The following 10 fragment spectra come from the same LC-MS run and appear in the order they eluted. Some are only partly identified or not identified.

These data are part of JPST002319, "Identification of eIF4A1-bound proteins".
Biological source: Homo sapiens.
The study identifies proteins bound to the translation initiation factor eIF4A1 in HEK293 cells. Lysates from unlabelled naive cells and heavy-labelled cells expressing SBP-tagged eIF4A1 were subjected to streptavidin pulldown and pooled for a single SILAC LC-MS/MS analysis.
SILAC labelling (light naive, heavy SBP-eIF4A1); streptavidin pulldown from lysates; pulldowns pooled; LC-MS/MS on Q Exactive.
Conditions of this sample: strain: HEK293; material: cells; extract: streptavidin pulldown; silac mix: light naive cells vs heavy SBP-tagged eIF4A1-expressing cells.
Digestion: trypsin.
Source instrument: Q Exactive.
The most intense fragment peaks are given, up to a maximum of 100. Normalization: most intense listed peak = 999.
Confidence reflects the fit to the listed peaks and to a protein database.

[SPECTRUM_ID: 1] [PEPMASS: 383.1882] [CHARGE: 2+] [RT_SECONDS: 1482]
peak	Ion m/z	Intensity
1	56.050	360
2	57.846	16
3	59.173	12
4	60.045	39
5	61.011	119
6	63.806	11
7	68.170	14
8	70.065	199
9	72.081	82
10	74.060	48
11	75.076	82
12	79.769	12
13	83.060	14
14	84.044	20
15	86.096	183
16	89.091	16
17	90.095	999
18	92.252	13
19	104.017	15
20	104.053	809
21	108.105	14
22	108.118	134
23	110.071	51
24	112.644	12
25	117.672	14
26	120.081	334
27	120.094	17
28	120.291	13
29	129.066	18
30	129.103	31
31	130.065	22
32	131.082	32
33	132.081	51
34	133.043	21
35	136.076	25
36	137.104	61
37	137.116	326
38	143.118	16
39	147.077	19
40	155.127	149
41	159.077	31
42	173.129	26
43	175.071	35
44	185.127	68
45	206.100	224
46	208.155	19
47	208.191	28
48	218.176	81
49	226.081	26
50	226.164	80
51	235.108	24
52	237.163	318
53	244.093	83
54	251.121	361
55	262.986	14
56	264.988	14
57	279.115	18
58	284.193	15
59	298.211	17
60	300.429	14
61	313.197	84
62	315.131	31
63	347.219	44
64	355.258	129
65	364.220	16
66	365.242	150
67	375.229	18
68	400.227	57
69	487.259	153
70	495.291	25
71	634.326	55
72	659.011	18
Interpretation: MFSSSAK[+8.0142]
Posterior probability: 0.90
Intensity explained: 37%; Protein: Small ribosomal subunit protein eS7 (RPS7, P62081); Position in protein: 1-7
Peaks accounted for: 60.045 immonium S | 104.053 immonium M | 120.081 immonium F | 137.116 y1-H2O | 155.127 y1 | 208.155 y2-H2O | 226.164 y2 | 251.121 a2 | 279.115 b2 | 313.197 y3 | 400.227 y4 | 487.259 y5 | 634.326 y6

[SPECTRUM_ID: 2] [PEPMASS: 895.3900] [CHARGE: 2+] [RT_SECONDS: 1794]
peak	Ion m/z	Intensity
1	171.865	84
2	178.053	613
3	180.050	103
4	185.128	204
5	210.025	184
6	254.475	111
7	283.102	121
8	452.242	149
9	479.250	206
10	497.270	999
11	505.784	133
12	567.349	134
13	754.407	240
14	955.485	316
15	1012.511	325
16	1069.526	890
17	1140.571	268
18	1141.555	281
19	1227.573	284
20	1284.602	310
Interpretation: GGGSC[+57.0215]SGSAGGGGSGSLPSQR[+10.0083]
Posterior probability: 0.90
Intensity explained: 60%; Protein: Protein CASC3 (CASC3, O15234); Position in protein: 32-52
Peaks accounted for: 185.128 y1 | 497.270 y4 | 754.407 y7 | 955.485 y10 | 1012.511 y11 | 1069.526 y12 | 1140.571 y13 | 1284.602 y15

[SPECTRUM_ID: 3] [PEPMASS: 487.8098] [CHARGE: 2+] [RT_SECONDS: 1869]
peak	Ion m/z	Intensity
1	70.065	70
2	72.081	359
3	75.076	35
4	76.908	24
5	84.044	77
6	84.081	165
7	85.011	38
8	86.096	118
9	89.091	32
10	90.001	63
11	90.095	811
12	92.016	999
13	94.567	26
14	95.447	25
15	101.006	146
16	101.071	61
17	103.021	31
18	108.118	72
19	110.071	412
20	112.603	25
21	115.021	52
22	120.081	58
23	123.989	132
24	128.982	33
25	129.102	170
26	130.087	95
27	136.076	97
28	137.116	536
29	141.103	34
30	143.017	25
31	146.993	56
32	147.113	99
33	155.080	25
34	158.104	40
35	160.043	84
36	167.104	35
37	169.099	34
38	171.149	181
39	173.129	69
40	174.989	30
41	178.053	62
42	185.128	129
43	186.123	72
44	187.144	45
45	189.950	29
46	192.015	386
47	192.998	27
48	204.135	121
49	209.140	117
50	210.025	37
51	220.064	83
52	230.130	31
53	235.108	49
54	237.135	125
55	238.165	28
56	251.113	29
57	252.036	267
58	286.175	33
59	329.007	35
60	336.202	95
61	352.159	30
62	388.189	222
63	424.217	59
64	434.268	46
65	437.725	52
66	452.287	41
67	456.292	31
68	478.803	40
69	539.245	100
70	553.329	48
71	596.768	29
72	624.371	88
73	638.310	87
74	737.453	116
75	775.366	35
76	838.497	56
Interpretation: K[+8.0142]TLATPAVR[+10.0083]
Posterior probability: 0.80
Peaks accounted for: 70.065 immonium P | 72.081 immonium V | 86.096 immonium L/I | 185.128 y1 | 238.165 b2 | 452.287 y4 | 478.803 parent-H2O²⁺ | 553.329 y5 | 624.371 y6 | 737.453 y7 | 838.497 y8

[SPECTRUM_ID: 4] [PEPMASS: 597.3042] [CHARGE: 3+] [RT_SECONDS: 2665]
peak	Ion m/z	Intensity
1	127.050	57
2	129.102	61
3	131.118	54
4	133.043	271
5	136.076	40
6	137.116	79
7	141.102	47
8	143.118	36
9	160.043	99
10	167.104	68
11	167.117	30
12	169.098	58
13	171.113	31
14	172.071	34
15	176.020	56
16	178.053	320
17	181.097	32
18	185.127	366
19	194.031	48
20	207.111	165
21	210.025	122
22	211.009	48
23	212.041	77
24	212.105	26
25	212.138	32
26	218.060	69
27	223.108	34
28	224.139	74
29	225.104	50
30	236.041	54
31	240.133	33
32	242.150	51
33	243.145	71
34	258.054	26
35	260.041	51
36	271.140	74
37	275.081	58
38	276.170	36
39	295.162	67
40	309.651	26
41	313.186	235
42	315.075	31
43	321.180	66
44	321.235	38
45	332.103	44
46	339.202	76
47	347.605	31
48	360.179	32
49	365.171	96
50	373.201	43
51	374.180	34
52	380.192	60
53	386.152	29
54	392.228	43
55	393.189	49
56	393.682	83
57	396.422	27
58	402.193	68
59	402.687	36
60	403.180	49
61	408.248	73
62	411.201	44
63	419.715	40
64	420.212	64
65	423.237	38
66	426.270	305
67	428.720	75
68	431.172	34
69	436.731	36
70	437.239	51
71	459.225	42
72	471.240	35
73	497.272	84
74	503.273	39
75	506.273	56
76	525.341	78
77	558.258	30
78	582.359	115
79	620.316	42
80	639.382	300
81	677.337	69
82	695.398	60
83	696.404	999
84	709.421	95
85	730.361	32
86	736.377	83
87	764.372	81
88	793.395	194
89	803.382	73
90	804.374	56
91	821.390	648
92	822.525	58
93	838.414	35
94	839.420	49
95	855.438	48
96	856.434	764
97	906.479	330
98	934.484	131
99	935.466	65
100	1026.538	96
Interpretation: GR[+10.0083]PAGGNGSGLC[+57.0215]GGGVLGAR[+10.0083]
Posterior probability: 0.99
Intensity explained: 60%; Protein: Protein PRRC2B (PRRC2B, Q5JSZ5); Position in protein: 1078-1097
Peaks accounted for: 133.043 immonium C(cam) | 141.102 internal-PA-CO | 143.118 internal-GL-CO | 167.117 y1-H2O | 169.098 internal-PA | 171.113 internal-GL | 172.071 internal-GN | 185.127 y1 | 207.111 b2-NH3 | 218.060 internal-C[+57.0215]G | 224.139 b2 | 242.150 internal-LGA | 271.140 internal-GGGV | 275.081 internal-C[+57.0215]GG | 313.186 y3 | 332.103 internal-C[+57.0215]GGG | 392.228 b4 | 402.193 b10-H2O²⁺ | 402.687 b10-NH3²⁺ | 411.201 b10²⁺ | 420.212 y9-NH3²⁺ | 426.270 y4 | 428.720 y9²⁺ | 459.225 b11-NH3²⁺ | 506.273 b6 | 525.341 y5 | 582.359 y6 | 620.316 b7 | 639.382 y7 | 677.337 b8 | 696.404 y8 | 730.361 b17-H2O²⁺ | 736.377 a9 | 764.372 b9 | 793.395 a10 | 821.390 b10 | 856.434 y9 | 1026.538 y11

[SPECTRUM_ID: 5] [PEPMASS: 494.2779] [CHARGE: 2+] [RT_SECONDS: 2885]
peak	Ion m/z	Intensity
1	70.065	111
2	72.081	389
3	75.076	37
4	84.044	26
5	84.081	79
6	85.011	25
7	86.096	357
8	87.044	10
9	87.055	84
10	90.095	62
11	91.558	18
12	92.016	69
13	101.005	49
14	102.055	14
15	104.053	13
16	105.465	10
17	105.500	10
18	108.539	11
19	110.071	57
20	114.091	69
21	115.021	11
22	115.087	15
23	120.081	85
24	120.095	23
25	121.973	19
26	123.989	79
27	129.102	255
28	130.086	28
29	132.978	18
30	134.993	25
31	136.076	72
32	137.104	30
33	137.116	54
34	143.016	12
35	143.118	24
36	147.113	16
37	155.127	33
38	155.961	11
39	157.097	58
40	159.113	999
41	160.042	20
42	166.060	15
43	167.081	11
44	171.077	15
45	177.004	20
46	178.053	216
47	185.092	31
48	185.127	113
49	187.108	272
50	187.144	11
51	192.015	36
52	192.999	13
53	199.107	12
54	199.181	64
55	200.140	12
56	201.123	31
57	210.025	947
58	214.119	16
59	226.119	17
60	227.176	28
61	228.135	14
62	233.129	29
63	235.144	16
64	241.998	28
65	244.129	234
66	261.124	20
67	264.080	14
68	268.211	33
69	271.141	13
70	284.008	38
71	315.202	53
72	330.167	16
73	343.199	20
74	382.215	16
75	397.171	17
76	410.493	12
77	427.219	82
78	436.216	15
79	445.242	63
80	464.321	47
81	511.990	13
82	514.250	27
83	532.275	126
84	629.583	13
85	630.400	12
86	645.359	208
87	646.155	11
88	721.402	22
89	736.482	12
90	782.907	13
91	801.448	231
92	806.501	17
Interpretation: SVGVISPYR[+10.0083]
Posterior probability: 0.98
Intensity explained: 55%; Protein: Helicase MOV-10 (MOV10, Q9HCE1); Position in protein: 826-834
Peaks accounted for: 70.065 immonium P | 72.081 immonium V | 86.096 immonium L/I | 129.102 internal-VG-CO | 136.076 immonium Y | 157.097 internal-VG | 159.113 a2 | 167.081 internal-SP-H2O | 185.092 internal-SP | 185.127 y1 | 187.108 b2 | 201.123 internal-IS | 226.119 b3-H2O | 233.129 internal-PY-CO | 244.129 b3 | 261.124 internal-PY | 315.202 a4 | 343.199 b4 | 445.242 y3 | 532.275 y4 | 645.359 y5 | 801.448 y7

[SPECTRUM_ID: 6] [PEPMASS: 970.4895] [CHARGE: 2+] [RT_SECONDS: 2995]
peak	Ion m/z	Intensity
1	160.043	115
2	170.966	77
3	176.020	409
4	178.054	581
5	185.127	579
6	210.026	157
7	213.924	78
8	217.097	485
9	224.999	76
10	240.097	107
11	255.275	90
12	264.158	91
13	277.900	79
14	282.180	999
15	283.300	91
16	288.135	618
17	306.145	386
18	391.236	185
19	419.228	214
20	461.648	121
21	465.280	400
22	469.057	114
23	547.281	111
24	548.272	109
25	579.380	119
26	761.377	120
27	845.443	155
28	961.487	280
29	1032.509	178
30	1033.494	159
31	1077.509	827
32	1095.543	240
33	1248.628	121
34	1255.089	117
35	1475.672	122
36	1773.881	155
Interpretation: FSALQQAVPTESTDNR[+10.0083]R[+10.0083]
Posterior probability: 0.80
Peaks accounted for: 185.127 y1 | 217.097 b2-H2O | 288.135 b3-H2O | 306.145 b3 | 391.236 a4 | 419.228 b4 | 465.280 y3 | 547.281 b5 | 548.272 y9²⁺ | 761.377 y13²⁺ | 845.443 b8 | 961.487 parent-H2O²⁺ | 1077.509 y9-H2O | 1095.543 y9 | 1248.628 y11-NH3 | 1475.672 b14

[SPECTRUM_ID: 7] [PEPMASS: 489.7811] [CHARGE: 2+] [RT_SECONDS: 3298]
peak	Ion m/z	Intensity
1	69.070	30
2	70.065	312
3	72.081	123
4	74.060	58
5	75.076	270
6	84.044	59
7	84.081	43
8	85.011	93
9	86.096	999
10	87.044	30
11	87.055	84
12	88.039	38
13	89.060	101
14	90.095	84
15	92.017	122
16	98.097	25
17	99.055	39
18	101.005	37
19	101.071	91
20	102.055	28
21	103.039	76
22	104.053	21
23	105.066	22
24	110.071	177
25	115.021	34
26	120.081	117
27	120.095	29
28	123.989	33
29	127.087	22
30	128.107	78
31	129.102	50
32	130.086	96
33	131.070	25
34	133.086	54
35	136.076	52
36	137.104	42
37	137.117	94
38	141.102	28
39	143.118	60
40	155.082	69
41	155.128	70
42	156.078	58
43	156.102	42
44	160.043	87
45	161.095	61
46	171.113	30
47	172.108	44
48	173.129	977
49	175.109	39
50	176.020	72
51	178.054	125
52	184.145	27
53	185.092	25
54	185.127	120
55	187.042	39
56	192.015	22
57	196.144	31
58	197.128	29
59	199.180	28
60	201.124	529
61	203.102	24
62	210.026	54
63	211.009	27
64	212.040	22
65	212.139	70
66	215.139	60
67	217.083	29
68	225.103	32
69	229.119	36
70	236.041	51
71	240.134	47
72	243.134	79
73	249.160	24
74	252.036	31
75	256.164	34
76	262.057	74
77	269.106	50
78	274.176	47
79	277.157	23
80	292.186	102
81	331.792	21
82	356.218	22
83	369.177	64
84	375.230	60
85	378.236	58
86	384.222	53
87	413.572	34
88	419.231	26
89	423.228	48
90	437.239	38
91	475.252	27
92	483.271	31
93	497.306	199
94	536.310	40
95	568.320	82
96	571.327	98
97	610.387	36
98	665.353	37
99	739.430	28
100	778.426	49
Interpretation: SILEIMHK[+8.0142]
Posterior probability: 0.80
Peaks accounted for: 84.044 immonium E-H2O | 86.096 immonium L/I | 102.055 immonium E | 104.053 immonium M | 110.071 immonium H | 137.117 y1-H2O | 155.128 y1 | 173.129 a2 | 201.124 b2 | 274.176 y2-H2O | 292.186 y2 | 356.218 internal-ILE | 423.228 y3 | 536.310 y4 | 665.353 y5

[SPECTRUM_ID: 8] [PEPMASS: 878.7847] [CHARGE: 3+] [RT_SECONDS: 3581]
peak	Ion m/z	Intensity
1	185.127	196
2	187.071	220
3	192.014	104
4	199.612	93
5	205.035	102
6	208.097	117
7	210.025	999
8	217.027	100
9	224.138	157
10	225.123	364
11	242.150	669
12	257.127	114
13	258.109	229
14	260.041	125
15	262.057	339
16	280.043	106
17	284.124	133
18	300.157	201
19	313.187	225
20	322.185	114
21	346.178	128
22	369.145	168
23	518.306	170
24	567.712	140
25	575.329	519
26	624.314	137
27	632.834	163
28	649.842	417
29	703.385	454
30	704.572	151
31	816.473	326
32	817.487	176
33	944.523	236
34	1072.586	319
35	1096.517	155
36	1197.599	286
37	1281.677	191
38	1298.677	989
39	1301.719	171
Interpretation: IQAGEIGEMK[+8.0142]DGVPEGAQLQGPVHR[+10.0083]
Posterior probability: 0.90
Intensity explained: 59%; Protein: Y-box-binding protein 3 (YBX3, P16989); Position in protein: 259-283
Peaks accounted for: 185.127 y1 | 187.071 internal-GE | 224.138 b2-H2O | 225.123 b2-NH3 | 242.150 b2 | 258.109 internal-AGE | 284.124 internal-PEG | 300.157 internal-GEI | 313.187 b3 | 322.185 y2 | 518.306 y4 | 575.329 y5 | 649.842 y12²⁺ | 703.385 y6 | 816.473 y7 | 944.523 y8 | 1072.586 y10 | 1298.677 y12

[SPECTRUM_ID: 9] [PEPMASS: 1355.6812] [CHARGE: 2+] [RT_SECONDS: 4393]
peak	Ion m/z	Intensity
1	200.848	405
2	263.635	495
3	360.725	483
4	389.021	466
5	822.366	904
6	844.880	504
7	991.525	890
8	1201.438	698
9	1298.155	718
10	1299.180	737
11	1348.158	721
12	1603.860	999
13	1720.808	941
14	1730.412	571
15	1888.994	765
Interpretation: DR[+10.0083]PQEADGIDSVIVVDNVPQVGPDR[+10.0083]
Posterior probability: 0.60
Peaks accounted for: 822.366 b7 | 991.525 y9 | 1298.155 y24²⁺ | 1603.860 y15 | 1888.994 y18

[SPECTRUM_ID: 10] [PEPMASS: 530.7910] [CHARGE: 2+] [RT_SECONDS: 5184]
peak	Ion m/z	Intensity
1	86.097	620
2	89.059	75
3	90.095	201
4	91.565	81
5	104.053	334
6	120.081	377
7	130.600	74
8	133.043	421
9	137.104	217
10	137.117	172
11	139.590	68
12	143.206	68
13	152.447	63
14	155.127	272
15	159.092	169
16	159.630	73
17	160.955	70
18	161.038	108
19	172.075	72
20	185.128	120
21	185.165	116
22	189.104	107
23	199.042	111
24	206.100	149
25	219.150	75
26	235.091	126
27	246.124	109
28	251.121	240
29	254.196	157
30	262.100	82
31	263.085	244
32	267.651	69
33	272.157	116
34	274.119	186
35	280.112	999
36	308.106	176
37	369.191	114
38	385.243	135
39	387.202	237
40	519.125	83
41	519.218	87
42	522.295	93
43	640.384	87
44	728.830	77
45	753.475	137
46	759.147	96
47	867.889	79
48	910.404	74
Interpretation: C[+57.0215]FLSWLVK[+8.0142]
Posterior probability: 0.70
Peaks accounted for: 86.097 immonium L/I | 120.081 immonium F | 133.043 a1 | 137.117 y1-H2O | 155.127 y1 | 159.092 immonium W | 246.124 internal-SW-CO | 254.196 y2 | 274.119 internal-SW | 280.112 a2 | 308.106 b2 | 369.191 internal-LSW-H2O | 387.202 internal-LSW | 753.475 y6